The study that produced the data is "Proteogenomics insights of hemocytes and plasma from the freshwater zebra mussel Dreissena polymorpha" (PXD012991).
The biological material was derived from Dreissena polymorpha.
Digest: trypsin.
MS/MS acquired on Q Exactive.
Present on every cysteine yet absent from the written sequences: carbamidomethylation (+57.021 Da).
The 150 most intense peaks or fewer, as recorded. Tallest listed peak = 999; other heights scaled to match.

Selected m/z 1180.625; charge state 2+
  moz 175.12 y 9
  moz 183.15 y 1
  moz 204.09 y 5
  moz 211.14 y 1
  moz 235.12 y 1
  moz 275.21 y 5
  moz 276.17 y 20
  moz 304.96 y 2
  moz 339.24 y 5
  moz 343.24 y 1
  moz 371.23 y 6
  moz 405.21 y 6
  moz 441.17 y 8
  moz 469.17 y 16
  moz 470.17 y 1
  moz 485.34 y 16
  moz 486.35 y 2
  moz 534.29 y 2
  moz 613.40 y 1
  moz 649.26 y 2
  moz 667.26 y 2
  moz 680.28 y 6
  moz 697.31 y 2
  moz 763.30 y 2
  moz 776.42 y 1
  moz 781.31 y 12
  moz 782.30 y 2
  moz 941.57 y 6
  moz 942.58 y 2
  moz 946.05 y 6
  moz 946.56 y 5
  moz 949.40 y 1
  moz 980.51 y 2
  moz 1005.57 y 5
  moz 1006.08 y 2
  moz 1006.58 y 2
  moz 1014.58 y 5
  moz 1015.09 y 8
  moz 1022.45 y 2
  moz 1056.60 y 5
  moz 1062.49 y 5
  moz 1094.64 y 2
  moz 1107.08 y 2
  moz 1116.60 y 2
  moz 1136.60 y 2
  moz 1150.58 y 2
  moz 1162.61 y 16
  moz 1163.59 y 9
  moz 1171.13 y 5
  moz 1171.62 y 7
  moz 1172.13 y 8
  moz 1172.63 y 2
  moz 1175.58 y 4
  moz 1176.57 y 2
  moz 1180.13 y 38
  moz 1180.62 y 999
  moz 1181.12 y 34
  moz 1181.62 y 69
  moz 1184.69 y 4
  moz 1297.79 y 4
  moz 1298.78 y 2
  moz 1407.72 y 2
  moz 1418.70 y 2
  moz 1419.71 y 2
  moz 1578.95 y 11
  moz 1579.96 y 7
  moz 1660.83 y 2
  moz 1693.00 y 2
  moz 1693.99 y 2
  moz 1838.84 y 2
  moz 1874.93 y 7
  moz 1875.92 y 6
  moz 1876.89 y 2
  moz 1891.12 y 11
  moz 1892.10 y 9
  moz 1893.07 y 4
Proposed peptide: (carb)-SSDHPTNPALLKDIQSGAPLKK
Match probability: 0.60
Matched peaks: y2 at 275.21, int PLK at 339.24, y4 at 485.34, y4 isotope at 486.35, y6 at 613.40, b7 at 782.30, y9 at 941.57, y9 isotope at 942.58, y18^2+ at 946.05, y18^2+ isotope at 946.56, y19-18^2+ at 1005.57, y19^2+ at 1014.58, y10 at 1056.60, y11 at 1184.69, y12 at 1297.79, y15 at 1578.95, b15 at 1660.83, y16 at 1693.00, y16 isotope at 1693.99